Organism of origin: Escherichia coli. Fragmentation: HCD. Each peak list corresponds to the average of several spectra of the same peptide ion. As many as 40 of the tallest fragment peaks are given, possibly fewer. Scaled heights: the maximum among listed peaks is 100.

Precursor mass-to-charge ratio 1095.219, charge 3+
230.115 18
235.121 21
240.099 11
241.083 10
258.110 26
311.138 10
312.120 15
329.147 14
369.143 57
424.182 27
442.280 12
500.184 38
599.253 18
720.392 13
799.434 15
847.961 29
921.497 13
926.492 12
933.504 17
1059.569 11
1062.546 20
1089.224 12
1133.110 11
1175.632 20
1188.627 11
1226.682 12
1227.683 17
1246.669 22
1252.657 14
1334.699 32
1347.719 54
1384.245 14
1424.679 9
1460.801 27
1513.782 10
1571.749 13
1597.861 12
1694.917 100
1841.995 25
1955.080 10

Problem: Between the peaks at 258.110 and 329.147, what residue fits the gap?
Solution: A residue mass of 71.037, that of alanine (A), matches the observed gap of 71.037.

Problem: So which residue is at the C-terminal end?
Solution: R = arginine.

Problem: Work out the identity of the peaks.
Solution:
  442.280 y4
  720.392 y6 +MF
  933.504 y8 +NV
  1062.546 y9 +E
  1175.632 y10 +L
  1246.669 y11 +A
  1347.719 y12 +T
  1460.801 y13 +L
  1597.861 y14 +H
  799.434 y14^2
  1694.917 y15 +P
  847.961 y15^2
  1841.995 y16 +F
  921.497 y16^2
  1955.080 y17 +L
  1059.569 y18^2 +Y
  1133.110 y19^2 +F
  1334.699 y22^2 +FQQ
  1384.245 y23^2 +V
  1513.782 y26^2 +AGM
  258.110 b2 +QE
  329.147 b3 +A
  1188.627 y20-NH3^2
  1252.657 y21-NH3^2
  240.099 b2-H2O
  241.083 b2-NH3
  311.138 b3-H2O
  312.120 b3-NH3
  369.143 b4-NH3
  500.184 b5-NH3
  599.253 b6-NH3
  1424.679 b12-H2O
  1571.749 b13-H2O
  230.115 a2
  1089.224 prec-H2O^3
  235.121 int. PH

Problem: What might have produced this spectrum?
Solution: QEAGMVFQQFYLFPHLTALENVMFGPLR
Assignment confidence: confident, 99%
Runners-up: none close

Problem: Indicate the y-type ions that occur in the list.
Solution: y4, y6, y8, y9, y10, y11, y12, y13, y14, y15, y16, y17, y18, y19, y22, y23 and y26.